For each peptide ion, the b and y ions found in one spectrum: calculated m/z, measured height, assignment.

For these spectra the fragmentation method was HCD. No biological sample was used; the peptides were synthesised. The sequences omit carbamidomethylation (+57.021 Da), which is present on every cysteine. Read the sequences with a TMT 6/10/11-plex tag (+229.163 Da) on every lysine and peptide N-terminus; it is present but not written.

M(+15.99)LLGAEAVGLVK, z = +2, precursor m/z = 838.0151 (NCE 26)
376.276;100 <y1>
377.206;42 <b1>
475.344;37 <y2>
490.290;33 <b2>
588.428;11 <y3>
603.374;70 <b3>
645.450;86 <y4>
660.395;17 <b4>
731.432;25 <b5>
744.518;31 <y5>
815.555;51 <y6>
860.475;38 <b6>
931.512;30 <b7>
944.598;31 <y7>
1015.635;16 <y8>
1030.580;50 <b8>
1072.656;82 <y9>
1185.740;31 <y10>
1200.686;20 <b10>
1298.824;31 <y11>
1299.754;44 <b11>

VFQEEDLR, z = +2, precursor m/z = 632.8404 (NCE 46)
175.119;60 <y1>
288.203;100 <y2>
329.239;31 <b1>
403.230;4 <y3>
476.307;19 <b2>
532.273;3 <y4>
604.366;12 <b3>
661.315;1 <y5>
733.408;7 <b4>
862.451;2 <b5>
936.442;2 <y7>
977.478;4 <b6>

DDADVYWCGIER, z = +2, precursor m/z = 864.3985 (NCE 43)
175.119;50 <y1>
304.162;3 <y2>
345.197;27 <b1>
460.224;36 <b2>
474.267;12 <y4>
531.261;10 <b3>
634.298;5 <y5>
646.288;100 <b4>
745.357;41 <b5>
820.377;4 <y6>
908.420;25 <b6>
983.440;6 <y7>
1082.509;22 <y8>
1094.499;4 <b7>
1268.573;11 <y10>
1383.600;6 <y11>

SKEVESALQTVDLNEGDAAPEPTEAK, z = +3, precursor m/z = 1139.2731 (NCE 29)
376.276;11 <y1>
387.732;14 <y5++>
402.255;2 <b3++>
447.313;12 <y2>
500.779;6 <y7++>
516.310;4 <b5++>
536.298;4 <y8++>
559.827;3 <b6++>
576.355;6 <y3>
595.345;13 <b7++>
651.887;14 <b8++>
677.403;2 <y4>
715.916;29 <b9++>
766.440;20 <b10++>
774.456;46 <y5>
803.503;3 <b3>
815.974;8 <b11++>
873.488;63 <b12++>
902.571;3 <b4>
903.498;5 <y6>
930.030;13 <b13++>
987.051;12 <b14++>
1000.551;100 <y7>
1031.614;6 <b5>
1051.573;15 <b15++>
1071.588;20 <y8>
1080.083;3 <b16++>
1118.646;4 <b6>
1137.597;23 <b17++>
1142.625;14 <y9>
1173.115;16 <b18++>
1189.683;8 <b7>
1208.634;18 <b19++>
1257.652;5 <y10>
1302.767;13 <b8>
1314.674;15 <y11>
1321.682;2 <b21++>
1430.826;11 <b9>
1443.716;6 <y12>
1531.873;5 <b10>
1557.759;8 <y13>
1630.942;6 <b11>
1670.844;3 <y14>
1745.969;6 <b12>
1785.870;6 <y15>
1859.053;2 <b13>
1884.939;1 <y16>
1973.096;1 <b14>

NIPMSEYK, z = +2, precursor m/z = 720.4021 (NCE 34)
344.213;100 <b1>
376.276;34 <y1>
457.297;85 <b2>
492.257;6 <y6++>
539.339;26 <y2>
554.350;3 <b3>
668.382;8 <y3>
685.390;5 <b4>
755.414;16 <y4>
772.422;4 <b5>
886.454;6 <y5>
901.465;5 <b6>
983.507;82 <y6>
1096.591;5 <y7>

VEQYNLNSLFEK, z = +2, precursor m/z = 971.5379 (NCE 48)
329.239;88 <b1>
376.276;45 <y1>
458.281;100 <b2>
505.318;15 <y2>
586.340;55 <b3>
652.387;11 <y3>
749.403;16 <b4>
765.471;2 <y4>
852.503;2 <y5>
863.446;22 <b5>
966.546;1 <y6>
976.530;3 <b6>
1090.573;3 <b7>

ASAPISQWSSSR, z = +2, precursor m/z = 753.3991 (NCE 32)
175.119;36 <y1>
262.151;8 <y2>
301.207;70 <b1>
349.183;6 <y3>
388.239;61 <b2>
436.215;11 <y4>
459.276;100 <b3>
524.265;2 <y9++>
556.329;9 <b4>
622.294;11 <y5>
669.413;43 <b5>
750.353;9 <y6>
756.445;24 <b6>
837.385;20 <y7>
884.504;51 <b7>
950.469;5 <y8>
1047.522;98 <y9>
1070.583;15 <b8>
1118.559;26 <y10>
1157.615;12 <b9>
1205.591;66 <y11>
1244.647;6 <b10>
1331.679;19 <b11>

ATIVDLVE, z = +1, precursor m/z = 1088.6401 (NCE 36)
301.207;45 <b1>
402.255;96 <b2>
515.339;64 <b3>
614.407;22 <b4>
729.434;100 <b5>
842.518;11 <b6>

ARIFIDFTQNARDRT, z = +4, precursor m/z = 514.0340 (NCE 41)
120.066;2 <y1>
229.158;14 <b2++>
276.167;14 <y2>
301.207;5 <b1>
309.670;1 <y5++>
359.234;6 <b4++>
391.194;6 <y3>
415.776;6 <b5++>
430.720;4 <y7++>
473.290;100 <b6++>
481.244;4 <y8++>
495.248;2 <y12+++>
546.824;20 <b7++>
554.778;21 <y9++>
554.981;2 <b12+++>
593.323;8 <b13+++>
597.348;10 <b8++>
612.292;18 <y10++>
661.377;5 <b9++>
668.834;8 <y11++>
718.398;2 <b10++>
742.368;6 <y12++>
798.910;3 <y13++>
945.572;2 <b6>

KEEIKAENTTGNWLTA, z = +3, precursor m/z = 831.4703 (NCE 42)
191.103;91 <y2>
294.218;10 <b1++>
358.739;17 <b2++>
423.260;31 <b3++>
479.802;7 <b4++>
587.428;44 <b1>
658.431;62 <b5++>
693.950;32 <b6++>
716.471;24 <b2>
758.471;56 <b7++>
815.493;68 <b8++>
845.513;46 <b3>
866.016;24 <b9++>
916.540;19 <b10++>
945.051;22 <b11++>
958.597;22 <b4>
1002.072;100 <b12++>

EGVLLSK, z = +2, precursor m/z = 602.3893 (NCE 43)
359.213;63 <b1>
376.276;80 <y1>
416.234;70 <b2>
463.308;69 <y2>
515.303;100 <b3>
576.392;43 <y3>
628.387;72 <b4>
689.476;27 <y4>
741.471;24 <b5>
828.503;5 <b6>
845.566;15 <y6>

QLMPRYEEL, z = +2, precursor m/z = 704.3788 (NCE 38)
132.102;10 <y1>
261.145;3 <y2>
358.229;66 <b1>
428.257;33 <b5++>
471.313;57 <b2>
509.789;3 <b6++>
574.310;54 <b7++>
602.353;100 <b3>
638.831;25 <b8++>
699.406;2 <b4>
709.352;2 <y5>
806.404;24 <y6>
937.445;22 <y7>
1050.529;27 <y8>
1147.613;1 <b7>